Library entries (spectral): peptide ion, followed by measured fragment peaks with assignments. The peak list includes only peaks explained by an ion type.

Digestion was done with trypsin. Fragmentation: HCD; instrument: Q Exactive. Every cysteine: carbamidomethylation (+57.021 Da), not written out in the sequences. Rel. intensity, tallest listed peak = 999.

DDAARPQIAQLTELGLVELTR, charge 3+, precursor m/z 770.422
175.118 67 y1
197.128 50 int. LT-H2O
200.102 70 int. AQ
215.138 39 int. LT
226.117 38 int. PQ
231.060 42 b2
231.096 58 int. TE
242.149 23 int. QI
276.165 77 y2
302.097 40 b3
313.185 32 int. QIA
326.166 38 int. LTE-H2O
339.201 25 int. PQI
344.180 35 int. LTE
377.675 28 b7²⁺
389.251 92 y3
434.217 78 b8²⁺
469.736 126 b9²⁺
518.291 242 y4
529.234 104 b5
533.765 217 b10²⁺
590.306 172 b11²⁺
617.359 320 y5
631.827 193 b12-H2O²⁺
640.830 128 b12²⁺
696.346 176 b13-H2O²⁺
705.351 66 b13²⁺
730.444 198 y6
752.888 27 b14-H2O²⁺
754.343 113 b7
764.412 54 prec-H2O³⁺
781.401 45 b15-H2O²⁺
787.463 999 y7
790.399 83 b15²⁺
839.433 33 a8
867.427 200 b8
900.547 382 y8
938.464 237 b9
1029.589 245 y9
1066.522 323 b10
1130.636 274 y10
1151.609 32 a11
1179.608 131 b11
1243.719 84 y11
1280.651 38 b12
1371.775 27 y12
1409.691 81 b13
Reliability: 99%

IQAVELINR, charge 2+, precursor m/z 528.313
84.045 23 imm E-H2O
86.097 999 imm L/I
101.071 28 imm Q
102.055 10 imm E
143.118 21 int. AV-CO
171.112 23 int. AV
172.107 21 int. QA-CO
175.118 61 y1
200.102 42 int. QA
214.155 29 a2
225.122 175 b2-NH3
229.117 21 int. VE
242.149 454 b2
272.135 18 y2-NH3
289.160 58 y2
299.170 21 int. QAV
313.185 199 b3
384.258 19 a4
402.243 63 y3
412.255 21 b4
413.240 26 int. AVEL
462.764 210 y8-H2O²⁺
515.327 140 y4
626.363 18 y5-H2O
644.368 264 y5
743.437 262 y6
814.473 994 y7
925.505 104 y8-NH3
942.533 66 y8
Reliability: 99%